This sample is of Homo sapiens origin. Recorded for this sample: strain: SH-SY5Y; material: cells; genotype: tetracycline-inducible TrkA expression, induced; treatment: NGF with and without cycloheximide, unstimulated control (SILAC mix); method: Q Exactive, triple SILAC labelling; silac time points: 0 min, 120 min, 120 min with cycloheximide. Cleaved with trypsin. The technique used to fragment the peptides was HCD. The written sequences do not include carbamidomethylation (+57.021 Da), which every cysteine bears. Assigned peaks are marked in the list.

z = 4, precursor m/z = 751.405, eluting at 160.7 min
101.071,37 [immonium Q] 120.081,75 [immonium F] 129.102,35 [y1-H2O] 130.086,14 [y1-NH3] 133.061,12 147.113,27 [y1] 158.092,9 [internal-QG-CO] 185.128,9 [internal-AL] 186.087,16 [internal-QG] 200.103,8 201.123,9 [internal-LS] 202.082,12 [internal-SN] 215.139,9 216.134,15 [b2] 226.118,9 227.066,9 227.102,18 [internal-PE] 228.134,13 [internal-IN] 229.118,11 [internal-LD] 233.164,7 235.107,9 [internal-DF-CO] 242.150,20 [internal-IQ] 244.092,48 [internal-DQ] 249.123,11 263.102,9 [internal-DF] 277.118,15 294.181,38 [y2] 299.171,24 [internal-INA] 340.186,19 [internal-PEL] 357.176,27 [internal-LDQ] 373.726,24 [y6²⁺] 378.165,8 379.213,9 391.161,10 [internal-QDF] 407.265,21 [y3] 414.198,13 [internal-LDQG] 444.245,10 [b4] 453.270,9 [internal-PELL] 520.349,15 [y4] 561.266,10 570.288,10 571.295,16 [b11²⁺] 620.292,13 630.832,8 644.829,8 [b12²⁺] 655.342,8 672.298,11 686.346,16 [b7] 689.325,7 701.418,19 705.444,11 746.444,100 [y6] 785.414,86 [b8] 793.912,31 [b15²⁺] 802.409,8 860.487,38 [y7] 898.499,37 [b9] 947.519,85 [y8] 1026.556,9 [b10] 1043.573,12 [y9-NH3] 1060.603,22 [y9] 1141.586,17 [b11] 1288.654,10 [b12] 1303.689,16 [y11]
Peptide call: SKLDQGGVIQDFINALDQLSNPELLFK, near certain, 99%
Modified residues: none; Formula: C135H216N34O43; Theoretical neutral mass: 3001.5761 Da; Explained intensity: 84%; Backbone bonds with an ion: 18 of 26; Protein match: DNA-dependent protein kinase catalytic subunit (PRKDC, P78527); Location: 3560-3586; Measured neutral mass: 3001.591 Da; Residues whose order the peaks leave open: S1-K2, L3-D4, Q5-G7, I13-A15, D17-Q18, P22-E23